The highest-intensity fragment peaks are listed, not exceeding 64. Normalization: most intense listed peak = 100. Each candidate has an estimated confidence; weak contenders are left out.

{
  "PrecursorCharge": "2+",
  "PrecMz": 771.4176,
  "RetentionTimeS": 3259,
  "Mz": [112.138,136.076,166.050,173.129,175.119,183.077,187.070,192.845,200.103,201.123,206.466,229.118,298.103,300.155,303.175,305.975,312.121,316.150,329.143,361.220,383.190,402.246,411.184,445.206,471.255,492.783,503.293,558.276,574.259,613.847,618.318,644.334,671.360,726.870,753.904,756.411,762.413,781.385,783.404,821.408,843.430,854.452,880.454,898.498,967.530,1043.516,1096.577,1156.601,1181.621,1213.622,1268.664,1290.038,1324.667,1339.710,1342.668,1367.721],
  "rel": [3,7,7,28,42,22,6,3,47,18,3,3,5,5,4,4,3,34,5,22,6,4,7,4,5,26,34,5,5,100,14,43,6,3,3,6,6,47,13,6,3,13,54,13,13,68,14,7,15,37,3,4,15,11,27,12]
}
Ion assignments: 613.847 y11++, 644.334 y6+, 175.119 y1+, 316.150 b3+, 173.129 a2+, 492.783 y9++, 361.220 y3+, 201.123 b2+, 1181.621 b11+, 1096.577 y10-NH3+, 783.404 y7-NH3+, 854.452 y8-NH3+, 898.498 b8+, 967.530 y9-NH3+, 1367.721 b13+, 671.360 b6+, 762.413 precursor-H2O++, 187.070 int(GE), 558.276 b5+, 229.118 int(ID), 1268.664 b12+
Plausible peptides:
1. SIDIELARPGESVR (confidence 99%)
Chemical formula: C65H112N20O23 | Calculated monoisotopic mass: 1540.8209 Da | Intensity explained: 47% | Bonds covered: 8 of 13 | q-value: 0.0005

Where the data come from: The sample was sourced from Clostridioides difficile 630. The study characterises CotL, a spore coat protein of Clostridioides difficile needed for assembly of the spore coat and exosporium. Shotgun proteomics of purified spores was used to identify spore proteins. Only one run, from strain 630 spores, is deposited here. Recorded for this sample: strain: 630; material: spores; extract: total spore proteins, urea 8 M. Proteolytic enzyme: trypsin. Mass spectrometer: Q Exactive HF. Fragmentation method: HCD.